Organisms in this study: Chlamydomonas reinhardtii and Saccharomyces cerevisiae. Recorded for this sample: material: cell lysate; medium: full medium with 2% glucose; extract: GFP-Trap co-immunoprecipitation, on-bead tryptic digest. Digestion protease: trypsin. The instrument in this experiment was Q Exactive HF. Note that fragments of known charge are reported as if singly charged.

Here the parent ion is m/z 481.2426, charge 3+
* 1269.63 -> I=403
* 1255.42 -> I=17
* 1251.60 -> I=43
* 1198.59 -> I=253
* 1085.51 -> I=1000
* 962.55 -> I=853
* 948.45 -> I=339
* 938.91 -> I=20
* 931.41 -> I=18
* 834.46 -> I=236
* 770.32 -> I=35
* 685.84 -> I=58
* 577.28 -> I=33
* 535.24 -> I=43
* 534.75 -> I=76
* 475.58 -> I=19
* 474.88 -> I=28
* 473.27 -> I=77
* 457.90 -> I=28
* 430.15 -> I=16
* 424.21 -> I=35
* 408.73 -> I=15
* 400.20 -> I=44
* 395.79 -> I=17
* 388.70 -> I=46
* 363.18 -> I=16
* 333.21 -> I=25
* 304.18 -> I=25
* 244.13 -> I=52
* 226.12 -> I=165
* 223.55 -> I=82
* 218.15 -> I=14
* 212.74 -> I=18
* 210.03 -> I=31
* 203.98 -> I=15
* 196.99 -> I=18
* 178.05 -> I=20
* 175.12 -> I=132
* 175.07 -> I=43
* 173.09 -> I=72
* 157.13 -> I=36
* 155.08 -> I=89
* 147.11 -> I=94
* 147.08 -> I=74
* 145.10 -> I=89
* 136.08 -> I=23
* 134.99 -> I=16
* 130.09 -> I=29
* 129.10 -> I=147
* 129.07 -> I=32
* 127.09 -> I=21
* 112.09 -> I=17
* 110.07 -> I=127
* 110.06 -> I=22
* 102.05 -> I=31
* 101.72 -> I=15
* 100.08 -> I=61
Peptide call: ATAIHGDRTQSER
Match probability: 99%
Chemical formula: C57H96N22O22
Matched intensity: 55%
Backbone bonds with an ion: 7 of 12
Taxon: Saccharomyces cerevisiae
What each peak is: 102.05 (imm. E); 110.07 (imm. H); 112.09 (imm. R-NH3); 145.10 (a2+); 155.08 (b2-H2O+); 173.09 (b2+); 175.12 (y1+); 226.12 (b3-H2O+); 244.13 (b3+); 388.70 (y6++); 400.20 (y10+++); 534.75 (y9-NH3++); 685.84 (y12++); 948.45 (y8+); 1085.51 (y9+); 1198.59 (y10+); 1269.63 (y11+)